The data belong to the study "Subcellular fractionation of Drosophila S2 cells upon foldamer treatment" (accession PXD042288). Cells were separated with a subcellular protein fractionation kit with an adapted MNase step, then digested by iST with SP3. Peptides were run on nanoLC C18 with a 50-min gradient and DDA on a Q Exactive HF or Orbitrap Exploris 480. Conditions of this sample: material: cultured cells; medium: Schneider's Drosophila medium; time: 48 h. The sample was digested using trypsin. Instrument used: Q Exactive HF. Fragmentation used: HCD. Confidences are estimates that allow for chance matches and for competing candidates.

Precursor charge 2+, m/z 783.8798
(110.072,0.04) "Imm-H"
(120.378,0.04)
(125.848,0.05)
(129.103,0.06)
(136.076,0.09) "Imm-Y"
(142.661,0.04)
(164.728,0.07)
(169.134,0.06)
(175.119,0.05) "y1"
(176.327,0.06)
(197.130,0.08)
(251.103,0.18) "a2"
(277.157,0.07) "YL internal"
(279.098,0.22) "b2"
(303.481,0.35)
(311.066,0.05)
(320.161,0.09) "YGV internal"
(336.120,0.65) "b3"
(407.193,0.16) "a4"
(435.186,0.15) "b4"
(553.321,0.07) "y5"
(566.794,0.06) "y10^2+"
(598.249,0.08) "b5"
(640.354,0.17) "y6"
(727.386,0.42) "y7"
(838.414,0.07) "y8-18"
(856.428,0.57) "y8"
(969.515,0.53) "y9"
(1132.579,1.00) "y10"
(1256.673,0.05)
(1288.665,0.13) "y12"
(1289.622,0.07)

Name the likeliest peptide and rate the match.
DYGVYLESSGHALR
Confidence: secure, 99%